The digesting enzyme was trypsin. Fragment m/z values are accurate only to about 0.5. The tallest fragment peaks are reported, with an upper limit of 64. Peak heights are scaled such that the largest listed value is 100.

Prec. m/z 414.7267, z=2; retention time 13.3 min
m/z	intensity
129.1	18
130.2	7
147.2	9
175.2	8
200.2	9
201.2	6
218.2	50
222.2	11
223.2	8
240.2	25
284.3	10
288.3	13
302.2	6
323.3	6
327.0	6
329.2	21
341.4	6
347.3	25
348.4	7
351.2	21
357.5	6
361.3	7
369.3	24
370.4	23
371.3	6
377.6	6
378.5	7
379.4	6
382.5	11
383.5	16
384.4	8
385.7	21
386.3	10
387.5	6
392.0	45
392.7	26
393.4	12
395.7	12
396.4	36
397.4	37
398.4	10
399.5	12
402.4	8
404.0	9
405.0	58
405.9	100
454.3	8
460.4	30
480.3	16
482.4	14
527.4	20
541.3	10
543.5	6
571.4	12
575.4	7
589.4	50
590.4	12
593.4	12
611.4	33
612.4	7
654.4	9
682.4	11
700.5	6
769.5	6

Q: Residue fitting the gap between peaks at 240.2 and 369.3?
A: Peak-to-peak difference 129.1; matches glutamate (E), residue mass 129.0.

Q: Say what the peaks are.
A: y1 +K at 147.2, y2 +A at 218.2, y3 +E at 347.3, y4 +L at 460.4, y5 +E at 589.4, b2 +(-17.03)-QK at 240.2, b3 +E at 369.3, b4 +L at 482.4, b5 +E at 611.4, b6 +A at 682.4, y1-H2O at 129.1, y2-H2O at 200.2, y3-H2O at 329.2, y5-H2O at 571.4, y6-NH3 at 700.5, b2-H2O at 222.2, b3-H2O at 351.2, b5-H2O at 593.4, a3 at 341.4, a4 at 454.3, a6 at 654.4, p-H2O 2+ at 405.9, y5 M+1 at 590.4, b5 M+1 at 612.4

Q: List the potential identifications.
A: (-17.03)-QKELEAK 99%

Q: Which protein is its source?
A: Kinesin-like protein KIF22 (KIF22, Q14807), residues 489 to 495.

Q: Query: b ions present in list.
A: b2, b3, b4, b5 and b6.

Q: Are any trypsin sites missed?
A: Uncut after K2; total 1.

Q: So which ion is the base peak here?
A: The signal at m/z 405.9 is annotated p-H2O 2+: the whole peptide after loss of water.